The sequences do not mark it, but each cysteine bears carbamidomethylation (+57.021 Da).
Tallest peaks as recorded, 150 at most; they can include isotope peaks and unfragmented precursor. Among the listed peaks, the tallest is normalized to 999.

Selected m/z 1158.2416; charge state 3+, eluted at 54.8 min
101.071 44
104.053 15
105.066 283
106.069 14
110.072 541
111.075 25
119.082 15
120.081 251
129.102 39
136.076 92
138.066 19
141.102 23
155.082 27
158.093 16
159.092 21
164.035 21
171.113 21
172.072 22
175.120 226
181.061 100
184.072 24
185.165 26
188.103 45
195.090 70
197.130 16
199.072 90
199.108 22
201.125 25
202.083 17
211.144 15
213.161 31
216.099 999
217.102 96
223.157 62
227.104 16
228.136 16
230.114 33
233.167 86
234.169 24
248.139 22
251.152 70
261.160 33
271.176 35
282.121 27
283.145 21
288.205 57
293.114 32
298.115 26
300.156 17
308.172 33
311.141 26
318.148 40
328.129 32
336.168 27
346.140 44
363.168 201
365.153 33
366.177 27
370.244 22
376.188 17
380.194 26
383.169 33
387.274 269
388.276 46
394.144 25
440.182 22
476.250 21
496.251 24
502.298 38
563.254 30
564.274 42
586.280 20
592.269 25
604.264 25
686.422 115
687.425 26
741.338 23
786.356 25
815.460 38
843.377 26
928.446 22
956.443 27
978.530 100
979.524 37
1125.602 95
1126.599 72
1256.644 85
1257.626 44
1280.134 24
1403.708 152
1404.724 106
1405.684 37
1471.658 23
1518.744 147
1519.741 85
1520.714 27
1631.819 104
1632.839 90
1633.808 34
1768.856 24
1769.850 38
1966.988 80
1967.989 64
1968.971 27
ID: SQFLGNNSYLHGSTPTHLDFMFYEALDVIR (secure, 99%)
Modified residues: none
Share of listed intensity explained: 76%
Cleavages seen: 16 of 29
Peptide ends: one end was not made by the enzyme
Fragment ions:
175.120: y1
288.205: y2
387.274: y3
502.298: y4
686.422: y6
815.460: y7
978.530: y8
1125.602: y9
1256.644: y10
1403.708: y11
1518.744: y12
1631.819: y13
1966.988: y16
216.099: b2
363.168: b3
476.250: b4
158.093: y1-NH3
271.176: y2-NH3
370.244: y3-NH3
199.072: b2-NH3
346.140: b3-NH3
188.103: a2
171.113: internal-LG
172.072: internal-GN
184.072: internal-NS-H2O
185.165: internal-VI-CO
195.090: internal-HG
199.108: internal-TP
202.083: internal-NS
213.161: internal-VI
223.157: internal-LH-CO
233.167: internal-FL-CO
251.152: internal-LH
261.160: internal-FL
282.121: internal-HGS
283.145: internal-FY-CO
293.114: internal-YE
300.156: internal-TPT
308.172: internal-LHG
311.141: internal-FY
336.168: internal-PTH
366.177: internal-HLD
376.188: internal-LDF
383.169: internal-HGST
394.144: internal-DFM
440.182: internal-FYE
101.071: immonium Q
104.053: immonium M
110.072: immonium H
120.081: immonium F
136.076: immonium Y
111.075: immonium H iso1
217.102: b2 iso1
234.169: internal-FL-CO iso1
388.276: y3 iso1
687.425: y6 iso1
1126.599: y9 iso1
1519.741: y12 iso1
1967.989: y16 iso1

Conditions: The study covers Rattus norvegicus and Clonorchis sinensis. Sample details: time: adult stage. Protease: trypsin. What were the spectra measured on? LTQ Orbitrap Elite.